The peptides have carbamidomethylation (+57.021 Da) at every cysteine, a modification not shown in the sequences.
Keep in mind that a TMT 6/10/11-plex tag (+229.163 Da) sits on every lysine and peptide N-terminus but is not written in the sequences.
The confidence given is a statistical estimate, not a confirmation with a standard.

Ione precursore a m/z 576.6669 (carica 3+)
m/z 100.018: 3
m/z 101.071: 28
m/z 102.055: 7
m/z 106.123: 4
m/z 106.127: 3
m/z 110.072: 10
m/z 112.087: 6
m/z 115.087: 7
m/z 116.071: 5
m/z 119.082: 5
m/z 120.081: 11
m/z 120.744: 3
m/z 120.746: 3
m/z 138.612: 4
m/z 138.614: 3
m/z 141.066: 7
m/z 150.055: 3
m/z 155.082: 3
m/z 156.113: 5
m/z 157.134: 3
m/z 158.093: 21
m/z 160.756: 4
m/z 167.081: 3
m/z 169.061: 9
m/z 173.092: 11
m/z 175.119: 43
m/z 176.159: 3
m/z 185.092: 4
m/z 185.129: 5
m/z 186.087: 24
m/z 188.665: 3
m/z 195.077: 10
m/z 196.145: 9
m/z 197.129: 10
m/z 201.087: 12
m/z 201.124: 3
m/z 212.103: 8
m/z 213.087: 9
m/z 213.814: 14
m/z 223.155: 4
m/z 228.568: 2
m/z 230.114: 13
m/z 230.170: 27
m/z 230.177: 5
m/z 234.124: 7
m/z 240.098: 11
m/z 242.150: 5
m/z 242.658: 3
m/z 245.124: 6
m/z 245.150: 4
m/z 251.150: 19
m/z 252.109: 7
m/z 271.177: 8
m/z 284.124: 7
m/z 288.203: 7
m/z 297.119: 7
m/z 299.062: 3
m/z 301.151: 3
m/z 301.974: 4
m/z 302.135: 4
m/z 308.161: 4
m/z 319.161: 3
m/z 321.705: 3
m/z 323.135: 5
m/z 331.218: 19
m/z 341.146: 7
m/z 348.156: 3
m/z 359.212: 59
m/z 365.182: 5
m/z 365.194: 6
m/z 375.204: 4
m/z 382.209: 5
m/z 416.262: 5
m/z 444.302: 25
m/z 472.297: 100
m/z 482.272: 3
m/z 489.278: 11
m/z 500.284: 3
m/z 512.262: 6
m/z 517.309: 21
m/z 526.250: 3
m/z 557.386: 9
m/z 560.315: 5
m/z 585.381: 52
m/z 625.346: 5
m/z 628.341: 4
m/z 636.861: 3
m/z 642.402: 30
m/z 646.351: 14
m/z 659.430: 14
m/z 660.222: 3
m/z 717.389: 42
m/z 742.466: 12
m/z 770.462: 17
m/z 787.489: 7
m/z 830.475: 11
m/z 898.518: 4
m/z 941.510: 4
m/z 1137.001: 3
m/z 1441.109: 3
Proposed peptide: ELLGQQLAETQIR, 0.99
Modified residues: only the fixed ones
Molecular formula: C72[13C]4H131N20[15N]O24
Error: +0.5 ppm
Bond coverage: 12 of 12
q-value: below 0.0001
Precursor neutral mass: 1726.979 Da
Ions assigned: 101.071 [imm. Q]; 102.055 [imm. E]; 112.087 [imm. R-NH3]; 157.134 [int(LA-CO)]; 158.093 [y1-NH3]; 173.092 [int(AE-CO)]; 175.119 [y1]; 185.129 [int(LA)]; 186.087 [int(GQ)]; 201.087 [int(AE)]; 212.103 [int(TQ-H2O)]; 230.114 [int(TQ)]; 230.170 [intact tag]; 242.150 [int(QL)]; 271.177 [y2-NH3]; 284.124 [int(AET-H2O)]; 288.203 [y2]; 302.135 [int(AET)]; 331.218 [a1]; 359.212 [b1]; 416.262 [y3]; 444.302 [a2]; 472.297 [b2]; 500.284 [y4-NH3]; 517.309 [y4]; 557.386 [a3]; 585.381 [b3]; 628.341 [y5-H2O]; 642.402 [b4]; 646.351 [y5]; 717.389 [y6]; 742.466 [a5]; 770.462 [b5]; 830.475 [y7]; 898.518 [b6]; 941.510 [y8-NH3]

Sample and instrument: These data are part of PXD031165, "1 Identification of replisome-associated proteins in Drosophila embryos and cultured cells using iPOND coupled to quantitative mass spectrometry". The sample was taken from Drosophila melanogaster. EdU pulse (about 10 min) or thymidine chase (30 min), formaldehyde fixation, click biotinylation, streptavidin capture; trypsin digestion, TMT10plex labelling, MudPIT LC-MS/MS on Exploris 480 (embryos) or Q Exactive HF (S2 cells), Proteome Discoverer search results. Recorded for this sample: material: whole embryos; time: 3-5 h after egg laying (post-MZT); extract: iPOND streptavidin pull-down of EdU-labelled nascent chromatin; multiplexed conditions: EdU pulse and thymidine chase replicates. Peptides were generated by digestion with trypsin. The peptide ions were fragmented by HCD.